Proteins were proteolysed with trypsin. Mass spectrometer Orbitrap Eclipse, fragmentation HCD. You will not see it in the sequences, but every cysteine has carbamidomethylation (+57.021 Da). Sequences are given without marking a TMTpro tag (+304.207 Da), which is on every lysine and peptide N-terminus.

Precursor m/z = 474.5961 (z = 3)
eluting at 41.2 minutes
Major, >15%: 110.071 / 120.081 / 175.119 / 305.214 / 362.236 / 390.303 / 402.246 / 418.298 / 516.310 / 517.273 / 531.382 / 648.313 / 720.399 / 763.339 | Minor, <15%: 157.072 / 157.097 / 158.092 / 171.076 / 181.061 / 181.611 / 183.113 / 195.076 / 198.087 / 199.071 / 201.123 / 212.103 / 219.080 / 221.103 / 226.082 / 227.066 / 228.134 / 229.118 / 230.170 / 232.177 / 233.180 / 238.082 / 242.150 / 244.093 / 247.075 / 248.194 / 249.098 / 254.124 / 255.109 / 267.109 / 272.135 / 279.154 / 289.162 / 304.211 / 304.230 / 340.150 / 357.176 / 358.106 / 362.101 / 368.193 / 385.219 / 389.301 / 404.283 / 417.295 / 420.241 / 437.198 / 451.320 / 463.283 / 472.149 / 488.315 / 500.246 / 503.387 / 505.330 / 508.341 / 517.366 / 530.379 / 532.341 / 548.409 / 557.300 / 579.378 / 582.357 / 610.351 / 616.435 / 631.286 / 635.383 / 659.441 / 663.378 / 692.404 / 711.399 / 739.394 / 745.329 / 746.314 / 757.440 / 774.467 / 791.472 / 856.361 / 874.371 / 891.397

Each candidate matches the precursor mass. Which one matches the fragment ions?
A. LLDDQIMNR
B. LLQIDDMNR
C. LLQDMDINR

C, which is LLQDMDINR. Counting the matched b and y ions gives 5 for A, 7 for B and 11 for C.

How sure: 99%
Peak identities: b1 (418.298); y3 (402.246); b2 (531.382); a1 (390.303); y4 (517.273); cleaved tag (305.214); y6 (763.339); y5 (648.313); y1 (175.119); y2-NH3 (272.135); b4 (774.467); y2 (289.162); internal DI-CO (201.123); y7-NH3 (874.371); internal DMD (362.101); internal DM-CO (219.080); internal DM (247.075); y3-NH3 (385.219); a2 (503.387); y4-NH3 (500.246); internal IN (228.134); internal QD (244.093); y1-NH3 (158.092); internal DI (229.118); b3 (659.441); b4-NH3 (757.440); y7 (891.397); y6-NH3 (746.314); y7-H2O 2+ (437.198); y6-H2O (745.329); y5-NH3 (631.286); internal LQ (242.150); internal LQD (357.176)